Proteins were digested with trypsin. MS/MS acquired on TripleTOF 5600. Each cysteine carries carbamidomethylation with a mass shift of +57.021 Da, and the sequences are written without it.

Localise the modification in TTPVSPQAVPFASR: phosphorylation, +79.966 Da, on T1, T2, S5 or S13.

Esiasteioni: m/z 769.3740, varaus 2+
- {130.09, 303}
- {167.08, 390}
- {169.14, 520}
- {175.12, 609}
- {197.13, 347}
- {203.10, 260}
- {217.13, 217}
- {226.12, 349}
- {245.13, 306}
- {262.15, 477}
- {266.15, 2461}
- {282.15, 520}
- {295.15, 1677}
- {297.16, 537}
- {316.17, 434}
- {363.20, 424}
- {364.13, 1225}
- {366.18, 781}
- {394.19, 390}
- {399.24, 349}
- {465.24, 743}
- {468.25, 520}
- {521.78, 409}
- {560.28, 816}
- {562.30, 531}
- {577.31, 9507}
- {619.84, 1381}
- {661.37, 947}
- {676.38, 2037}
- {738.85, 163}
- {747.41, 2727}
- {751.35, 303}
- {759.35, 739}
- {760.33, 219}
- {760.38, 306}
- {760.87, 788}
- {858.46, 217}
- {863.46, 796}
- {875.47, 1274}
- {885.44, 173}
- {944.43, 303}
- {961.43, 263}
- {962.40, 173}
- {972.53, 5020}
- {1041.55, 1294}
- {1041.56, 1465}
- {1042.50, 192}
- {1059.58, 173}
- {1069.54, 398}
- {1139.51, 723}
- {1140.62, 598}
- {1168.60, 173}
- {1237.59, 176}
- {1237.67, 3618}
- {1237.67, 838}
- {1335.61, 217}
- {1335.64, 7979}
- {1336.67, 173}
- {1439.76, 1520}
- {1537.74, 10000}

The assignment to S5 agrees with b2+ at 203.10, y10+ at 1139.51 and y12+ at 1335.64, while the assignment to T2 does not. Localization to S5 is in line with b2+ at 203.10, y10+ at 1139.51 and y12+ at 1335.64; localization to T1 is not. The assignment to S5 agrees with y5+ at 577.31, y7+ at 747.41 and y9+ at 972.53, while the assignment to S13 does not. Assigned site S5: TTPVS[Phospho]PQAVPFASR.

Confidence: very high
Peak identities: precursor+ (1537.74); y5+ (577.31); y12+ (1335.64); y9+ (972.53); y12-H3PO4+ (1237.67); y7+ (747.41); y6+ (676.38); y10-H3PO4+ (1041.55); y8+ (875.47); y5-NH3+ (560.28); b9-H3PO4+ (863.46); precursor-NH3++ (760.87); y10+ (1139.51); y1+ (175.12); y11-H3PO4+ (1140.62); PQA internal (297.16); b5-H3PO4+ (468.25); y2+ (262.15); PV internal (197.13); precursor-H2O++ (760.38); b9-NH3+ (944.43); b9+ (961.43); b2+ (203.10); y8-NH3+ (858.46)